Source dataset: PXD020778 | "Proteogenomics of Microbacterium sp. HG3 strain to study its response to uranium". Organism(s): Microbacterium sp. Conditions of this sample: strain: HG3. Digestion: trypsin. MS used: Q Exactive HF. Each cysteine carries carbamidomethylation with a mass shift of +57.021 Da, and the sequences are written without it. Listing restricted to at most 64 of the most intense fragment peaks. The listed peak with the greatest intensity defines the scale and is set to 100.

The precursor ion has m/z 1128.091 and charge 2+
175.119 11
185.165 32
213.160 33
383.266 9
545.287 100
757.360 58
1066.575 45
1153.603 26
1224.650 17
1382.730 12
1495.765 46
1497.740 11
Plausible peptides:
1. LVVALDFDGTASPLVPDPMAAR (fairly confident, 90%)
Mods: none
Theoretical neutral mass: 2254.1668 Da
Share of listed intensity explained: 86%
Backbone bonds with an ion: 9 of 21
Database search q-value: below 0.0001
Neutral mass: 2254.167 Da
Peak labels:
175.119 y1
185.165 a2
213.160 b2
383.266 b4
545.287 y5
757.360 y7
1066.575 y10
1153.603 y11
1224.650 y12
1497.740 y15